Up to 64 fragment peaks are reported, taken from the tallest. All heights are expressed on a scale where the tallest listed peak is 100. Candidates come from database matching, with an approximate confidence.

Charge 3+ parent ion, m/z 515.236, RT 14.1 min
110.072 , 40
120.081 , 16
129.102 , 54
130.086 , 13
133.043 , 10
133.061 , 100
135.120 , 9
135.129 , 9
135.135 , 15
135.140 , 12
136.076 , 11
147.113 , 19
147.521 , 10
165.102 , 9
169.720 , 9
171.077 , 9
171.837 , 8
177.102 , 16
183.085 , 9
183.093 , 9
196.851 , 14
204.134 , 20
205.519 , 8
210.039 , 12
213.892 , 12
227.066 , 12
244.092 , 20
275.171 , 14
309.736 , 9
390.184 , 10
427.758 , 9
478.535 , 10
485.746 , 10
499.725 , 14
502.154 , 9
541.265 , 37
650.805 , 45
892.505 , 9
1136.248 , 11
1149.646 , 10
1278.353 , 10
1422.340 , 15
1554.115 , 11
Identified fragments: 147.113 (y1 +K), 204.134 (y2 +G), 275.171 (y3 +A), 541.265 (y5 +EH), 485.746 (y8²⁺ +C(+57.02)LR), 650.805 (y11²⁺ +SDQ), 244.092 (b2 +DQ), 129.102 (y1-H2O), 130.086 (y1-NH3), 227.066 (b2-NH3), 110.072 (imm(H)), 133.043 (imm(C(cam)))
Candidate peptides:
- DQSDQC(+57.02)LREHAGK (confidence 0.99)
Matched intensity: 41%; Measured neutral mass: 1542.686 Da; Order taken from the database: D1-Q2, S3-Q5, C6-R8, E9-H10

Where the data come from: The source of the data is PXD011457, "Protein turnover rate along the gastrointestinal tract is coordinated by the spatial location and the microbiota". The sample is from Mus musculus. Experimental condition: fraction: SAX fraction pH 11. Cleavage enzyme: trypsin. The spectra were recorded with HCD fragmentation.